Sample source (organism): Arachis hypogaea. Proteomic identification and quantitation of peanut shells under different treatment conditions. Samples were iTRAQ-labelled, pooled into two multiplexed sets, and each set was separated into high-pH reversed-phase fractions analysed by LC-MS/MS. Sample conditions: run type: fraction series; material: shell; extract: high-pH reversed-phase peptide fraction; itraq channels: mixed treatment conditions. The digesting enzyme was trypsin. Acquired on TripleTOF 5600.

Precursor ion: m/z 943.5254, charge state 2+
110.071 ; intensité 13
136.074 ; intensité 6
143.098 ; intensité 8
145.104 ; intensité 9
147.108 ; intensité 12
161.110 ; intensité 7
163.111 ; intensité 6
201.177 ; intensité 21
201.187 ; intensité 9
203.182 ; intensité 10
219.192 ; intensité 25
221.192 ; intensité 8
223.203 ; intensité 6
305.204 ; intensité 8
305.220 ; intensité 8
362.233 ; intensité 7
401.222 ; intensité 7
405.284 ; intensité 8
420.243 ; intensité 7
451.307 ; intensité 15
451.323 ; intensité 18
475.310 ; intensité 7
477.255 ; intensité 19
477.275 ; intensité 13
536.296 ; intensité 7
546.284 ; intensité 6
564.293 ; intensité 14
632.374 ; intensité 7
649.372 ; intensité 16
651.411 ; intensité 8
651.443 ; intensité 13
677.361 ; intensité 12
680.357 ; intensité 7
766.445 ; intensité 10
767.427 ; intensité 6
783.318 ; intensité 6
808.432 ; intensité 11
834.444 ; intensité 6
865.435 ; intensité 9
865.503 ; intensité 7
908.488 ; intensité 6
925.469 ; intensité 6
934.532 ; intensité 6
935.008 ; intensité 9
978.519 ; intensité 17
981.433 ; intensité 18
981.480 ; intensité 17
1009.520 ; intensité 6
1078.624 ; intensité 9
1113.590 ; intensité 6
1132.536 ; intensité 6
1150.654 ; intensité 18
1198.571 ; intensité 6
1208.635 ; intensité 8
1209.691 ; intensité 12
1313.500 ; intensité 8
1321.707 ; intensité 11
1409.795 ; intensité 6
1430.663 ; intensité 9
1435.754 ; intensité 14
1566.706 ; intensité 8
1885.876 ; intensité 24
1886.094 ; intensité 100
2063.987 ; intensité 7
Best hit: (itraq8)-GDSLMGLETLNK(itraq8)
Est. probability: 0.99
Modifications: an iTRAQ 8-plex tag on the N-terminus and an iTRAQ 8-plex tag on K12 | Elemental formula: C67[13C]14H140N20[15N]2O26S | Bonds covered: 10 of 11 | Observed mass: 1885.036 Da | Residues the ladder does not order: E8-T9
Fragment annotation:
451.323,y1 +K(itraq8)
1078.624,y7
1209.691,y8 +M
1409.795,y10 +SL
362.233,b1 +(itraq8)-G
477.255,b2 +D
564.293,b3 +S
808.432,b5 +LM
865.435,b6 +G
978.519,b7 +L
1208.635,b9 +ET
1321.707,b10 +L
1435.754,b11 +N
546.284,b3-H2O
536.296,a3
934.532,p-H2O(2+)
935.008,p-NH3(2+)